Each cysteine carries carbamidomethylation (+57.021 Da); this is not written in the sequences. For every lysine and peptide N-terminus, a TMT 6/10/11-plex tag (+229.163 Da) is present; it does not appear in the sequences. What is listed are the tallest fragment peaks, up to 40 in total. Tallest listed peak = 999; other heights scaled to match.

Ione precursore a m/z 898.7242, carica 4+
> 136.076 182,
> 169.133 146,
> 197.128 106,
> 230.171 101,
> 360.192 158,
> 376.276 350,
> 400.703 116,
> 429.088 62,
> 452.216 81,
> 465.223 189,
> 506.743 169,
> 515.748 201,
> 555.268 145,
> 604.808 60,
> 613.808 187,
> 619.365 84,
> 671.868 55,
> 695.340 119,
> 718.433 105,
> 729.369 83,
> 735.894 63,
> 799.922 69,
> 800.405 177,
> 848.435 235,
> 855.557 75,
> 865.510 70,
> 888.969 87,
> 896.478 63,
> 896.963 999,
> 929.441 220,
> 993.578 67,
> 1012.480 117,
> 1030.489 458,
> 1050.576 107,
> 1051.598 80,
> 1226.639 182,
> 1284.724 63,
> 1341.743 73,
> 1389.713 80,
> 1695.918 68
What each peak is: immonium Y (136.076), internal-PV-CO (169.133), internal-PV (197.128), intact tag (230.171), internal-PVY (360.192), y1 (376.276), internal-PPGAE (452.216), y3 (619.365), y4 (718.433), b5 (729.369), y11++ (735.894), y13++ (799.922), b6 (800.405), y14++ (848.435), y5 (865.510), y15++ (896.963), b7 (929.441), b8-H2O (1012.480), b8 (1030.489), y7 (1050.576)
Peptide: SPEEGAETPVYLALLPPGAEGPHGQFVQDK (strong, 90%)
Modified residues: only the fixed ones
Calculated monoisotopic mass: 3590.8663 Da
Error: +0.4 ppm
Share of listed intensity explained: 65%
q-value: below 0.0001
Measured neutral mass: 3590.868 Da
Stretches of unproven order: S1-G5, P9-L15, G18-A19, E20-H23, G24-Q25, Q28-D29

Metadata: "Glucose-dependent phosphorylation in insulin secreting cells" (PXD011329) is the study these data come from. The sample originates from Rattus norvegicus. Experimental condition: strain: INS-1E; material: cell lysate; medium: Krebs-Ringer bicarbonate HEPES buffer; multiplexed conditions: high glucose 16.7 mM and low glucose 2.5 mM at 5, 30 and 60 min. Enzyme: trypsin. Spectra from LTQ Orbitrap Elite.